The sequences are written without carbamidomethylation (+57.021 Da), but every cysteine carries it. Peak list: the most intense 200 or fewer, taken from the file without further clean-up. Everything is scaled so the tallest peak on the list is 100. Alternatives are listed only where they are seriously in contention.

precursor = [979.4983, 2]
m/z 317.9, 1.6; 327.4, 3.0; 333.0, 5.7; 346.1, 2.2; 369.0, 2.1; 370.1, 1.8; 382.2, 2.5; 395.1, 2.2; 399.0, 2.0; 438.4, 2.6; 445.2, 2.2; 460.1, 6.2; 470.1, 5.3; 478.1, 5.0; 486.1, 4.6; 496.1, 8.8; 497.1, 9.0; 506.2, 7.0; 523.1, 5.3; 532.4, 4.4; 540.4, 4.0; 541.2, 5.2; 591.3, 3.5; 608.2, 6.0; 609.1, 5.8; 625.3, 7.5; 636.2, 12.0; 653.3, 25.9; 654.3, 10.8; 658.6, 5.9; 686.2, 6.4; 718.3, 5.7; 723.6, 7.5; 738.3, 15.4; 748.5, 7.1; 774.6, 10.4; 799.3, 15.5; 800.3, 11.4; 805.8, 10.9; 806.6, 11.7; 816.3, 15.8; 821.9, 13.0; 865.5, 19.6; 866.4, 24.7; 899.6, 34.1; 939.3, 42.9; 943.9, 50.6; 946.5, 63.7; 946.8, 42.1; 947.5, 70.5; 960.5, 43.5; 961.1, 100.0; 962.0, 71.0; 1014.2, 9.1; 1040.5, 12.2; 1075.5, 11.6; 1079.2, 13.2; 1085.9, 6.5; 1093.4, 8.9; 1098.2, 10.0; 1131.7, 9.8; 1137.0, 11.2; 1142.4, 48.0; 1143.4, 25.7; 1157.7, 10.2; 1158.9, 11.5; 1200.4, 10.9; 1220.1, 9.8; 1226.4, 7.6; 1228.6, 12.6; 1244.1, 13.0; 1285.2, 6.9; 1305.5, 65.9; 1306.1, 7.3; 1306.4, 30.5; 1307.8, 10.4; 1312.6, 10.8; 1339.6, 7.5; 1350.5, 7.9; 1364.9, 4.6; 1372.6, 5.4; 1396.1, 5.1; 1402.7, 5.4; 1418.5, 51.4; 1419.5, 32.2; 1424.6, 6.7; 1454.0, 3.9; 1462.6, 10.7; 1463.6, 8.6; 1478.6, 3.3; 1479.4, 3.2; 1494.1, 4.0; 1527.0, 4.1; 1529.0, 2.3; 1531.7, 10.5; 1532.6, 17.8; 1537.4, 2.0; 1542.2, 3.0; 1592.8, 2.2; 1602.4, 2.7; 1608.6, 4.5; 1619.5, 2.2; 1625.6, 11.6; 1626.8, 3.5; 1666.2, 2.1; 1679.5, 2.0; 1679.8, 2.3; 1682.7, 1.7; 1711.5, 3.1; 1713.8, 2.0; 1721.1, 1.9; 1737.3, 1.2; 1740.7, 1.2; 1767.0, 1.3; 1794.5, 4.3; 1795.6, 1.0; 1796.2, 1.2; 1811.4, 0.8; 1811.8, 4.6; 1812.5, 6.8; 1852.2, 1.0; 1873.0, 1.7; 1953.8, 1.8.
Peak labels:
m/z 1305.5: y10
m/z 1418.5: y11
m/z 1142.4: y9
m/z 1419.5: y11+i
m/z 653.3: b6
m/z 1143.4: y9+i
m/z 866.4: y7
m/z 816.3: b7
m/z 799.3: b7-NH3
m/z 738.3: y6
m/z 636.2: b6-NH3
m/z 1075.5: b9-NH3
m/z 654.3: b6+i
m/z 1462.6: b12
m/z 1531.7: y12
m/z 496.1: y4
m/z 1463.6: b12+i
m/z 625.3: a6
m/z 333.0: y3
m/z 523.1: b5-NH3
m/z 478.1: y4-H2O
m/z 1811.8: b15
m/z 1608.6: b13-NH3
m/z 540.4: b5
m/z 591.3: y5-H2O
m/z 1682.7: b14
Top hit: LANQLLYFEQEIYGEK [99%]
Chemical formula: C91H136N20O28; Calculated monoisotopic mass: 1956.9833 Da; Mass error: -0.6 ppm; Explained intensity: 29%; From protein: Cytochrome B pre-mRNA-processing protein 2 (CBP2, P03874); Location: 506-521; Precursor neutral mass: 1956.982 Da; Residues whose order the peaks leave open: L1-Q4, F8-E9, E11-I12

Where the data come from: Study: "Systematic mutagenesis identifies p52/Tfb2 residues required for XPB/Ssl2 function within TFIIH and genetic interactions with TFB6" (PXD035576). Sampled organism(s): Saccharomyces cerevisiae. The sample: material: Rad3-protein A immunoprecipitate (TFIIH) from whole-cell extract; medium: CSM minus leucine; extract: IgG pull-down, TEV elution, trypsin digest. Digested with trypsin. Instrument used: Orbitrap Eclipse. Fragments were measured at unit resolution, so match them within 0.5 m/z.